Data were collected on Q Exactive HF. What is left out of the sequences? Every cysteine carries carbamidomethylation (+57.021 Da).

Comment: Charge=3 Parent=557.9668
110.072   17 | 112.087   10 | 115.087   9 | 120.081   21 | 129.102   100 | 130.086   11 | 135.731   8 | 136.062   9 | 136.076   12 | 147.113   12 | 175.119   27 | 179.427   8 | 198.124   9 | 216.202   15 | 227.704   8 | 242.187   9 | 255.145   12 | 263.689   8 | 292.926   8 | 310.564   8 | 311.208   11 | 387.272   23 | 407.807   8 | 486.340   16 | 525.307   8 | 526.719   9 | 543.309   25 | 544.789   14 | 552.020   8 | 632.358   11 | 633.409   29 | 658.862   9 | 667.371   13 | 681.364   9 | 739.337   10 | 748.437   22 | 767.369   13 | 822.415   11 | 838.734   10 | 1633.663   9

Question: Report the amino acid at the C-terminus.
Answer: Arginine [R].

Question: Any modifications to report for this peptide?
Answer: Yes, it has phosphorylation on S3.

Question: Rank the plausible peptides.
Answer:
#1 LKS[+79.9663]KGSDKDFVIVR (high)
#2 LKSKGS[+79.9663]DKDFVIVR (very low)
Same sequence; the site is what is uncertain.

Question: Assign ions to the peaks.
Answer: 112.09 = imm(R-NH3); 120.08 = imm(F); 175.12 = y1; 242.19 = b2; 311.21 = b3-H3PO4; 387.27 = y3; 486.34 = y4; 525.31 = p-H3PO4^3; 544.79 = b10-H3PO4^2; 632.36 = y11^2; 633.41 = y5; 748.44 = y6

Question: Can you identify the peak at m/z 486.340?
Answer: m/z 486.340 is labelled y4, which refers to the last 4 residues (VIVR), charge 1+.

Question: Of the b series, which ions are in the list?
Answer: b2.